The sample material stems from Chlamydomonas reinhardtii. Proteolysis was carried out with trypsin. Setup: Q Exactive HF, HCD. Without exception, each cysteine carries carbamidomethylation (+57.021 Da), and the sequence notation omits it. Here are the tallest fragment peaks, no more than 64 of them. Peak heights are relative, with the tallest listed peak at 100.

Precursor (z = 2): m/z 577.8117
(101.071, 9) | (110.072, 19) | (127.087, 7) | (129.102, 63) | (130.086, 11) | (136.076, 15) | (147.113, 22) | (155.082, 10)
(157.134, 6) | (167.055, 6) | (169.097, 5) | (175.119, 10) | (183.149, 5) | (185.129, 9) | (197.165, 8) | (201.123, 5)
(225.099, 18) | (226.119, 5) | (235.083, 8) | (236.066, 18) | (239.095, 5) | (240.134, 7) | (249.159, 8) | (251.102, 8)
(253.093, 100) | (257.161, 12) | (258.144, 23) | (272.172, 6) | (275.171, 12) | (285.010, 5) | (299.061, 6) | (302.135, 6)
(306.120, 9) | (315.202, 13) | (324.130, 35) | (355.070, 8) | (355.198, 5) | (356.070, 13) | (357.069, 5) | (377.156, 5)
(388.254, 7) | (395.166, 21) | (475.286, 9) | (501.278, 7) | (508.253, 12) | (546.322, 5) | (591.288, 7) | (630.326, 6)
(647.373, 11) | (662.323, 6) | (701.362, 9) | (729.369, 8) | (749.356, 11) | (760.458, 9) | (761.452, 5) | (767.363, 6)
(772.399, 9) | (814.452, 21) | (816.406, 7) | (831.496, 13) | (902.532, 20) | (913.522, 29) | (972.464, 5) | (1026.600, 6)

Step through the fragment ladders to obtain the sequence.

Given a precursor m/z of 577.8117 and a charge of 2+, the neutral mass equals 1153.609 Da.

With water plus a proton (19.018) as the starting point, the y ladder from the C-terminus reads:
y1 147.113: +128.095 = K
y2 275.171: +128.058 = Q
y3 388.254: +113.083 = L/I
y4 475.286: +87.032 = S
y5 546.322: +71.036 = A
y6 647.373: +101.051 = T
y7 760.458: +113.085 = L/I
y8 831.496: +71.038 = A
y9 902.532: +71.036 = A
Last y -> MH+ (whole peptide): 252.08 = tentatively D + H, order unknown

b series (read from the N-terminus; start 1.007, a proton):
b2 253.093: +252.086 = tentatively D + H, order unknown
b3 324.130: +71.037 = A
b4 395.166: +71.036 = A
b5 508.253: +113.087 = L/I
b 767.363: +259.110 = tentatively C(+57.02) + V, or M + Q, order unknown
From the last b ion to the whole peptide (MH+ - H2O): 369.24 = an unassigned stretch

Sequence with mass gaps: [gap 252.086]AALTASLQK. I and L are not distinguished.

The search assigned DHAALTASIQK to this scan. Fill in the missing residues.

DH weighs 252.086, for the gap of 252.086.
The peptide's calculated mass is 1153.609 Da.

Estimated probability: 99%
Fragment annotation: Q immonium = 101.071, H immonium = 110.072, y1-H2O+ = 129.102, y1-NH3+ = 130.086, y1+ = 147.113, int(AL-CO) = 157.134, int(AL) = 185.129, int(SI) = 201.123, a2+ = 225.099, b2-H2O+ = 235.083, b2+ = 253.093, y2-H2O+ = 257.161, y2-NH3+ = 258.144, y2+ = 275.171, b3-H2O+ = 306.120, b3+ = 324.130, b4-H2O+ = 377.156, y3+ = 388.254, b4+ = 395.166, y4+ = 475.286, b5+ = 508.253, y5+ = 546.322, b6-H2O+ = 591.288, y6+ = 647.373, b7-H2O+ = 662.323, b8-H2O+ = 749.356, y7+ = 760.458, b8+ = 767.363, y8+ = 831.496, y9+ = 902.532